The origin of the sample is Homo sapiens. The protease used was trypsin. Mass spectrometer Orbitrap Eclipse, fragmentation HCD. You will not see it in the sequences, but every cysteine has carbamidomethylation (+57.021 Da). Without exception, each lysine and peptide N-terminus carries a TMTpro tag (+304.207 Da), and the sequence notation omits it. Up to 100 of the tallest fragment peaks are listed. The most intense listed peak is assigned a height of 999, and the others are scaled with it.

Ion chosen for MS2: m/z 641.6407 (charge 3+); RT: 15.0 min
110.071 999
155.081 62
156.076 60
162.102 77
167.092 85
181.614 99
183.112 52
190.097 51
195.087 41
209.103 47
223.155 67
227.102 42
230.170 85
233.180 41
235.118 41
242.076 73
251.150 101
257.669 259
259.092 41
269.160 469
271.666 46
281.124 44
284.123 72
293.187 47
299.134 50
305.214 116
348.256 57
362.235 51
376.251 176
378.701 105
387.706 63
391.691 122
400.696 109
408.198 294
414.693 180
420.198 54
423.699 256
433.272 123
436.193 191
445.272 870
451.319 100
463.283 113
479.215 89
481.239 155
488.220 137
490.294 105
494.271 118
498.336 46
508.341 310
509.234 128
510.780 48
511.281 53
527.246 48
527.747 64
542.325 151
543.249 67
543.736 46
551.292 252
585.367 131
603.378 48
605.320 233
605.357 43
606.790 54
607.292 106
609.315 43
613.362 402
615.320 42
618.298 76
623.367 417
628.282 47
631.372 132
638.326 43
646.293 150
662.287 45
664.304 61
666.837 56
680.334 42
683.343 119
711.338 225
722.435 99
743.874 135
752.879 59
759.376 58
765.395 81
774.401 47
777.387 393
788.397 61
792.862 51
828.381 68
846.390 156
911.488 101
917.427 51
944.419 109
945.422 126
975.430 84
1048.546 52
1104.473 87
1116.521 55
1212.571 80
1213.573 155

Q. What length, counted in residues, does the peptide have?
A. 17 residues in total.

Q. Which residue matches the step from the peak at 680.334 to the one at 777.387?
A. The observed gap, 97.053, agrees with the residue mass of proline (P), 97.053.

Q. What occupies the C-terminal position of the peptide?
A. L/I = leucine or isoleucine.

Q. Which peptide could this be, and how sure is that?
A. AS(ph)PAPGSGHPEGPGAHL
Est. probability: 99%

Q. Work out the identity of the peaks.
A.
m/z 110.071: immonium H
m/z 251.150: y(2)-H2O
m/z 269.160: y(2)
m/z 284.123: internal PEG
m/z 299.134: internal PGSG
m/z 305.214: intact tag
m/z 348.256: a(1)
m/z 376.251: b(1)
m/z 436.193: internal PGSGH
m/z 445.272: b(2)-H3PO4
m/z 494.271: y(5)
m/z 509.234: internal PEGPGA
m/z 542.325: b(3)-H3PO4
m/z 543.249: b(2)
m/z 551.292: y(6)
m/z 606.790: y(13)(2+)
m/z 613.362: b(4)-H3PO4
m/z 680.334: y(7)
m/z 683.343: a(4)
m/z 711.338: b(4)
m/z 759.376: y(8)-H2O
m/z 777.387: y(8)
m/z 911.488: b(8)-H3PO4
m/z 1048.546: b(9)-H3PO4
m/z 1212.571: y(13)

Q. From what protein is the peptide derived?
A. Mitochondrial import receptor subunit TOM70 (TOMM70, O94826), residues 90 to 106.

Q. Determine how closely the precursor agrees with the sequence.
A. That is an error of -0.3 ppm, since the calculated m/z is 641.6409.